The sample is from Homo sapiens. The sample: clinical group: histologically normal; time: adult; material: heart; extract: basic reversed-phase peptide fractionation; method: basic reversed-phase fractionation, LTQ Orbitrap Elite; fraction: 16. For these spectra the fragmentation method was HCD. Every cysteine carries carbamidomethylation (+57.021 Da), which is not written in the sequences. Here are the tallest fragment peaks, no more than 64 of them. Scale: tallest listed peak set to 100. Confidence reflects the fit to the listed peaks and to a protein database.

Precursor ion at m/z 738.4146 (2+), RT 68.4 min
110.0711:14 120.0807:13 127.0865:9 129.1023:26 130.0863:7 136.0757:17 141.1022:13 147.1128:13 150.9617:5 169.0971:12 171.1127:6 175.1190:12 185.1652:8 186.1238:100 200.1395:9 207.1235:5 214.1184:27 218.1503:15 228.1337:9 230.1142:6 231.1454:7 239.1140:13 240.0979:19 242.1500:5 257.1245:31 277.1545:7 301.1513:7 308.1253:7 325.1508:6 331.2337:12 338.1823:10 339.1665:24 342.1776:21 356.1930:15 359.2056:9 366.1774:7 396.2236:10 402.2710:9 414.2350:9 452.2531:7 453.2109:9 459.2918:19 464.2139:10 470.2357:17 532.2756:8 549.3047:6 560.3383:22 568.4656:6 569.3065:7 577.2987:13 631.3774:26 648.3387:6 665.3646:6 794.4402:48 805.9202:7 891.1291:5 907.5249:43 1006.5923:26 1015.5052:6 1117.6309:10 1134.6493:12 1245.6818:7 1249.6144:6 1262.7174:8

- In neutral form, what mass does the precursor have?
  M = (m/z − 1.00728) × 2 = 1474.815 Da.

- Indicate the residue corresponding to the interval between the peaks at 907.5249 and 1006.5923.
  Peak-to-peak difference 99.0674; matches valine (V), residue mass 99.0684.

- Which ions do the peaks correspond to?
  y1 +K = 147.1128, y2 +A = 218.1503, y3 +L = 331.2337, y4 +A = 402.2710, y5 +G = 459.2918, y6 +T = 560.3383, y7 +A = 631.3774, y8 +Y = 794.4402, y9 +I = 907.5249, y10 +V = 1006.5923, y11 +Q = 1134.6493, y12 +Q = 1262.7174, b2 +NV = 214.1184, b3 +Q = 342.1776, b4 +Q = 470.2357, b5 +V = 569.3065, y1-H2O = 129.1023, y1-NH3 = 130.0863, y2-H2O = 200.1395, y11-NH3 = 1117.6309, y12-NH3 = 1245.6818, b3-NH3 = 325.1508, b4-NH3 = 453.2109, b6-NH3 = 665.3646, a2 = 186.1238, int(VQ) = 228.1337, int(ATG) = 230.1142, int(GAL) = 242.1500, int(QQ) = 257.1245, int(IY) = 277.1545, int(ATGA) = 301.1513, int(VQQ) = 356.1930, immonium Y = 136.0757

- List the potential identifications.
  NVQQVIYATGALAK
Chance of being right: 99%

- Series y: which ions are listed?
  y1, y2, y3, y4, y5, y6, y7, y8, y9, y10, y11 and y12.

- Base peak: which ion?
  m/z 186.1238 is due to a2, that is, the first 2 residues (NV), charge 1+, minus CO.